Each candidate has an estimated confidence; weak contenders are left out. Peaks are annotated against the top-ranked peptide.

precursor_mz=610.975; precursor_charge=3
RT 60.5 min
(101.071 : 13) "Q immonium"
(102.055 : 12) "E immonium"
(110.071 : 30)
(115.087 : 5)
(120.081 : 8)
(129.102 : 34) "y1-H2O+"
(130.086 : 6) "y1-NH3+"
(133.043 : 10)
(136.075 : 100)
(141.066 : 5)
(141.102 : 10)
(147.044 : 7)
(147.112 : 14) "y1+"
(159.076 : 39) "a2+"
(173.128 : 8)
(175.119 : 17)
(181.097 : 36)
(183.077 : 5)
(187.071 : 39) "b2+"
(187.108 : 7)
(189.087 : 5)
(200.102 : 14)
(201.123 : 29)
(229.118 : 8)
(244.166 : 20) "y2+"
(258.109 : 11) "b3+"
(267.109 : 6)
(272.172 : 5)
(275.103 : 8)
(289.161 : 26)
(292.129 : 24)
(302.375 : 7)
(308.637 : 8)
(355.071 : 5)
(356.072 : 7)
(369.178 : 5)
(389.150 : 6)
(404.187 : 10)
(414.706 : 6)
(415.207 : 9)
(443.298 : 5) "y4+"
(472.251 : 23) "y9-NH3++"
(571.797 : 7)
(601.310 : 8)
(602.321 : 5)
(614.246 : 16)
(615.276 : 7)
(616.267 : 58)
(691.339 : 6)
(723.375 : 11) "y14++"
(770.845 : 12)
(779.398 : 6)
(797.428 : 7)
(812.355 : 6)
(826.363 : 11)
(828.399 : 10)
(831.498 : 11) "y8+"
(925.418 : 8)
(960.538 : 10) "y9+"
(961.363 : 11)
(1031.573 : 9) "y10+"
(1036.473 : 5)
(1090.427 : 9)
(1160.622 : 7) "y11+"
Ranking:
  DAAQADVEAESSTLAKPK: secure
PTMs: none
Calculated mass: 1829.9007 Da
Intensity explained: 30%
Bond coverage: 10 of 17
Protein match: Dedicator of cytokinesis 9 (Dock9, F8VPN7)
Protein positions: 27-44
Organism: Mus musculus
Measured neutral mass: 1829.903 Da
Stretches of unproven order: D1-A2, A5-V7, S11-L14, A15-K16

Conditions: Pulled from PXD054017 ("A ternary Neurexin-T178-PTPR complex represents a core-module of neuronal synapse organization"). Species in the dataset: Mus musculus and Rattus norvegicus. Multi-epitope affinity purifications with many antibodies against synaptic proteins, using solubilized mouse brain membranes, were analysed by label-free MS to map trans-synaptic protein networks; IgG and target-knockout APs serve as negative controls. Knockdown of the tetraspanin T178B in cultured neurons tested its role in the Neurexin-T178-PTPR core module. Conditions of this sample: material: brain membrane fraction; treatment: none (input membranes); method: Q Exactive HF-X, HCD top25. enzyme=trypsin. Fragmentation = HCD.